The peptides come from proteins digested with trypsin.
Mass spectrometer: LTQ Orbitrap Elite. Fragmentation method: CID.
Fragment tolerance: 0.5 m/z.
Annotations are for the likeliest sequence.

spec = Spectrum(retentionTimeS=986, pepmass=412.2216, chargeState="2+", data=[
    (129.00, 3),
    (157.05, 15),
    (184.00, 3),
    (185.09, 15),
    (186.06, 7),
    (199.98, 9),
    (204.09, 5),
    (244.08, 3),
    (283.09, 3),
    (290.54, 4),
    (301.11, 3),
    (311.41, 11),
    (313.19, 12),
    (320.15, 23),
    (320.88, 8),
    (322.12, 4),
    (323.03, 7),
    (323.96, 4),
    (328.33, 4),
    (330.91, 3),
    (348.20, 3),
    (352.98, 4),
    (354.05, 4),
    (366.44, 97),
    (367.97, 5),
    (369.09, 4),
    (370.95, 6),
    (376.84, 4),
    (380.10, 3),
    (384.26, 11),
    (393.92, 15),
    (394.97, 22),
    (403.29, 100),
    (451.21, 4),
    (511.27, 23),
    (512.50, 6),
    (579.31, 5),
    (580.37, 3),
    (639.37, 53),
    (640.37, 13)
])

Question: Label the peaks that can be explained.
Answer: y3 +SNK = 348.20, y4 +Y = 511.27, y5 +Q = 639.37, y5++ = 320.15, b2 +AI = 185.09, b3 +Q = 313.19, y2-NH3 = 244.08, y5-H2O++ = 311.41, a2 = 157.05, prec-H2O++ = 403.29, y5 iso1 = 640.37

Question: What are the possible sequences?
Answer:
1. AIQYSNK 0.99

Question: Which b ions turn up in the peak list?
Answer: b2 and b3.

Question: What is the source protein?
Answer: FAD-linked oxidase (BAE27_12315, A0A1E7YK78), residues 445 to 451.

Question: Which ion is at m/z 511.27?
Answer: m/z 511.27 is labelled y4, which refers to the last 4 residues (YSNK), charge 1+.